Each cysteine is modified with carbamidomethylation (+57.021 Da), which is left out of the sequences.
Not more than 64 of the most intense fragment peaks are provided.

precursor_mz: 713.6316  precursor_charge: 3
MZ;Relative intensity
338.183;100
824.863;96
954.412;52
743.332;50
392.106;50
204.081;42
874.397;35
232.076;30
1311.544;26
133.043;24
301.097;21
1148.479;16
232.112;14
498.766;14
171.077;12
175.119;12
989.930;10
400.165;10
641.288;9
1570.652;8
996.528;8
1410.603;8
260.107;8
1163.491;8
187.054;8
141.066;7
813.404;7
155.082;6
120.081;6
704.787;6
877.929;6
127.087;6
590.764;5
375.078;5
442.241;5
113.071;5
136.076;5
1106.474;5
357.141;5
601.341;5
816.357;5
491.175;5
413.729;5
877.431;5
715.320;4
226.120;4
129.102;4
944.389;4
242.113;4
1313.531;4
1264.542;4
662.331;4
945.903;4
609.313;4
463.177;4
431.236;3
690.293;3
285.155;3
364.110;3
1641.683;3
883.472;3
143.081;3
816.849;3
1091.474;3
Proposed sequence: CACVYGFTGPQCERDYR
ID confidence: 99%
Molecular formula: C89H131N27O29S3 | Calculated monoisotopic mass: 2137.8768 Da | Bond coverage: 10 of 16 | Source protein: Fibrillin-2 (Fbn2, Q61555) | Protein positions: 196-212 | Species: Mus musculus | Precursor neutral mass: 2137.873 Da | Order taken from the database: G6-F7, G9-E13, R14-D15
Peak annotations: imm(F) (120.081), int GP-CO (127.087), a1 (133.043), imm(Y) (136.076), int GP (155.082), y1 (175.119), a2 (204.081), int PQ (226.120), b2 (232.076), int CV-CO (232.112), int CV (260.107), y2 (338.183), a3 (364.110), b3 (392.106), a4 (463.177), b4 (491.175), y9++ (590.764), y4 (609.313), y10++ (641.288), y12++ (743.332), y13-NH3++ (816.357), y13++ (824.863), y14++ (874.397), y15-NH3++ (945.903), y15++ (954.412), y16++ (989.930), y8-NH3 (1106.474), y9-NH3 (1163.491), y10-NH3 (1264.542)

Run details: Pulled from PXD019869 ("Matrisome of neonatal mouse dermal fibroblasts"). Organism: Mus musculus. Protease used: trypsin. The instrument in this experiment was LTQ Orbitrap Velos.